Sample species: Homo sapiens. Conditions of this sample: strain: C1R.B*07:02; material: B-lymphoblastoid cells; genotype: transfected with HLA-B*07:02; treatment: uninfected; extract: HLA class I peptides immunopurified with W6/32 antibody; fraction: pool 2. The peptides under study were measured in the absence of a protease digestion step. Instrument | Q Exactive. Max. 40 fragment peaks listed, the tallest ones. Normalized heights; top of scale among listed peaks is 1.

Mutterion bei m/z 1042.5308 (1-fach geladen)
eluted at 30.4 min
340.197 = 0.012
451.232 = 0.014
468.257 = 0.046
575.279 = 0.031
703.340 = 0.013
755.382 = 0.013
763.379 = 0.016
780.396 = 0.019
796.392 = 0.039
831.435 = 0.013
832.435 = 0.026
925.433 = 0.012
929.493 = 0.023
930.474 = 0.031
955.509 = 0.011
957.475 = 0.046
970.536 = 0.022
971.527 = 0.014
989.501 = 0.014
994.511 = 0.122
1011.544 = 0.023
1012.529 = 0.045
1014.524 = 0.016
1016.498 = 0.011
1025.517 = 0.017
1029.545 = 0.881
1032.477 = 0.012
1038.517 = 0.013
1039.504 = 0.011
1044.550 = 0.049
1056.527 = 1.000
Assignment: NPKQPTNPF [90%]
Modified residues: none
Intensity explained: 6%
Backbone bonds with an ion: 4 of 8
Peak labels:
ion	m/z
b4	468.257
y5	575.279
b7	780.396
b7-NH3	763.379
b4-NH3	451.232
y7	831.435
y6	703.340
b3	340.197